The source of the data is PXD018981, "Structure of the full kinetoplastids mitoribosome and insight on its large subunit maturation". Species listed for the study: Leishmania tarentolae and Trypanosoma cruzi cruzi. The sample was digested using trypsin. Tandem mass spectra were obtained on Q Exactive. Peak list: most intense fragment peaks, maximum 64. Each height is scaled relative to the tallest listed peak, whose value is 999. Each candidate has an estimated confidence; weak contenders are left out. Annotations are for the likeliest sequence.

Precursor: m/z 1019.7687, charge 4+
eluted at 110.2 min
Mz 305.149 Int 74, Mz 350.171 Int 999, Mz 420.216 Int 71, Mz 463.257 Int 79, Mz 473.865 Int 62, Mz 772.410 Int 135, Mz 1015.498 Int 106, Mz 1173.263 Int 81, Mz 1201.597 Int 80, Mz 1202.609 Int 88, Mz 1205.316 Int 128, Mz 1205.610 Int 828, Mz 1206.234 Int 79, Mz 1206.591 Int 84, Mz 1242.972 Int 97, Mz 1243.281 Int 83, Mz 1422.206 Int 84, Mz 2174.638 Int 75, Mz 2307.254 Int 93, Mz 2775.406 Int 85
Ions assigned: {"b3": 350.171, "b4": 463.257, "y6": 772.410, "y8": 1015.498, "y10": 1201.597, "y10 13C": 1202.609, "y34^3": 1242.972}
Best match: SYVLPPVVGKQPTTDTRRPGVYSSSSDSVQDVLC(cam)QPR
Chance of being right: 0.60
Runners-up: none found